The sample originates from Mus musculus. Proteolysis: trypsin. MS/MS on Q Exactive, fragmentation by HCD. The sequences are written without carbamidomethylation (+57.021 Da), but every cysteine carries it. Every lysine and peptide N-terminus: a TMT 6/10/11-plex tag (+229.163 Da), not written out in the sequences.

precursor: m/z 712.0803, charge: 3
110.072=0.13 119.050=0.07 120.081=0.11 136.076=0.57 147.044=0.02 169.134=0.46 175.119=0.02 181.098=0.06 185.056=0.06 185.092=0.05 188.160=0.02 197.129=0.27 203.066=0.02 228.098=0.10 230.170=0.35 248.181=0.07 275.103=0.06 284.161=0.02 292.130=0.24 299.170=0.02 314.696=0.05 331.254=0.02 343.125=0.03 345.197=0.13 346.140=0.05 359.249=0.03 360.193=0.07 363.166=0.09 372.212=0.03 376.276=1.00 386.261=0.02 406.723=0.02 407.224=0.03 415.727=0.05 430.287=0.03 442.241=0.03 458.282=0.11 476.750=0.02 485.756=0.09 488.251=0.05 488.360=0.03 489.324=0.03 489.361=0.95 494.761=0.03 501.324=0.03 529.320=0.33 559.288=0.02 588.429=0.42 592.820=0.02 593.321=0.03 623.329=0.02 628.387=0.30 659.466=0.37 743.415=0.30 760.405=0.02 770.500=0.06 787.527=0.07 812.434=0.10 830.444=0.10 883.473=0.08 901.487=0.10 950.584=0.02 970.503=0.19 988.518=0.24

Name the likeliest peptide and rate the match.
DLAVDSASPVYQAVIK (99%)

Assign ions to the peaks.
y1 (376.276); y2 (489.361); y3 (588.429); y4 (659.466); y5 (787.527); y6 (950.584); b1 (345.197); b2 (458.282); b3 (529.320); b4 (628.387); b5 (743.415); b6 (830.444); b7 (901.487); b8 (988.518); y1-NH3 (359.249); y5-NH3 (770.500); b6-H2O (812.434); b7-H2O (883.473); b8-H2O (970.503); a2 (430.287); a3 (501.324); int PV-CO (169.134); int DS-H2O (185.056); int SP (185.092); int PV (197.129); int DS (203.066); int SPV (284.161); int YQ (292.130); int QAV (299.170); int PVY (360.193); int YQA (363.166); int PVYQ (488.251); int PVYQA (559.288); immonium Y (136.076); whole tag (230.170)

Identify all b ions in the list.
b1, b2, b3, b4, b5, b6, b7 and b8.

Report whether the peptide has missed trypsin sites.
Zero missed sites.

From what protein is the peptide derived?
LIM domain-binding protein 3 (Ldb3, Q9JKS4), residues 233 to 248.